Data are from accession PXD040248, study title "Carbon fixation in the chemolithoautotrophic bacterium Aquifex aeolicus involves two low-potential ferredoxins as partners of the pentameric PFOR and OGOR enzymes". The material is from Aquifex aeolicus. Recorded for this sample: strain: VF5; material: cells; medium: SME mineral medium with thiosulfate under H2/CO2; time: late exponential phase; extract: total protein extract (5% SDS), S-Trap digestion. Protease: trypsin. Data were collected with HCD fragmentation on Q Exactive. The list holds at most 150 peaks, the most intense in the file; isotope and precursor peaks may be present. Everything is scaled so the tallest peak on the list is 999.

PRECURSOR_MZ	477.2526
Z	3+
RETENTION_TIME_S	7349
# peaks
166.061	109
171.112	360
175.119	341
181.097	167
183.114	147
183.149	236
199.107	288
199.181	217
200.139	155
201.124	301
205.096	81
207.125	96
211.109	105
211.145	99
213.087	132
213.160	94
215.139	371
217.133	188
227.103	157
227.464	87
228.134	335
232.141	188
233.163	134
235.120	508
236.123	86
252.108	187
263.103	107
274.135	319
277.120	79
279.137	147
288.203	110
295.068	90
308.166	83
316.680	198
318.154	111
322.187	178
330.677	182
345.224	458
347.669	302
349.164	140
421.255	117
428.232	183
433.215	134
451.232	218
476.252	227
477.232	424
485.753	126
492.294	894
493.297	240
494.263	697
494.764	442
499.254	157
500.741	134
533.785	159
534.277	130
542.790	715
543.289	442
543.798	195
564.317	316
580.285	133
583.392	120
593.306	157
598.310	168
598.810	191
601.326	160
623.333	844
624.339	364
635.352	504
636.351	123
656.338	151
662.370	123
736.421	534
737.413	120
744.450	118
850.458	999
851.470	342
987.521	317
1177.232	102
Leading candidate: FPTPHNLMFLGR
How sure: secure, 99%
Other candidates: none close
PTMs: none | Calculated monoisotopic mass: 1428.7336 Da | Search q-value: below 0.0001 | Protein match: Spermatogenesis-associated protein 20-like TRX domain-containing protein (aq_2146, O67902) | Taxon: Aquifex aeolicus | Neutral mass: 1428.736 Da | Stretches of unproven order: P2-T3
Fragment matches: 171.112 int LG, 175.119 y1, 181.097 int PT-H2O, 199.107 int PT, 200.139 int NL-CO, 207.125 int PH-CO, 217.133 a2, 228.134 int NL, 232.141 y2, 235.120 int PH, 236.123 int PH iso1, 252.108 int HN, 345.224 y3, 347.669 b6^2+, 349.164 int PHN, 428.232 y11^3+, 485.753 y8-NH3^2+, 492.294 y4, 493.297 y4 iso1, 494.263 y8^2+, 494.764 y8^2+ iso1, 534.277 y9-NH3^2+, 542.790 y9^2+, 543.289 y9^2+ iso1, 580.285 b5, 623.333 y5, 624.339 y5 iso1, 736.421 y6, 850.458 y7, 987.521 y8